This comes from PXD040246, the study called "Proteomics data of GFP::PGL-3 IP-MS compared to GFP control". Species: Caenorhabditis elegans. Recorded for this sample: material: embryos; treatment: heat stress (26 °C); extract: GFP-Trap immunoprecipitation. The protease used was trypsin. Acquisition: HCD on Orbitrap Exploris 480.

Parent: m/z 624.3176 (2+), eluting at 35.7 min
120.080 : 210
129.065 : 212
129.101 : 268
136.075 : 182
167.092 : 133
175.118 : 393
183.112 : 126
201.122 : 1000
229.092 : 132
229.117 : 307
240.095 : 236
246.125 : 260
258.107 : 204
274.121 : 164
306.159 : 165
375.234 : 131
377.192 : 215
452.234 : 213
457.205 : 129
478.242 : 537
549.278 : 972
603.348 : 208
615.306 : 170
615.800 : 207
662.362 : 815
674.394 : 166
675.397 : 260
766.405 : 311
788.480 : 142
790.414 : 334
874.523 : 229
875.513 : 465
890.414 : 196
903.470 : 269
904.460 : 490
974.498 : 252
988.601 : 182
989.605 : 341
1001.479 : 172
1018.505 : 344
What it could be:
1. DLNNQLATAMR as its M+1 isotope, 90%
Modifications: none; Explained intensity: 51%; Bond coverage: 9 of 10; Order taken from the database: D1-L2
What each peak is: y1 at 175.118; y2 at 306.159; y3 at 377.192; y4 at 478.242; y5 at 549.278; y6 at 662.362; y7 at 790.414; y8 at 904.460; y9 at 1018.505; b2 at 229.117; b4 at 457.205; y9-NH3 at 1001.479; a2 at 201.122; internal NN at 229.092
Looks chimeric with: C(+57.02)LAHYLDLSR/2 at m/z 624.31, with b2 at 274.121; y3 at 375.234; y6 at 766.405; y7 at 903.470; y8 at 974.498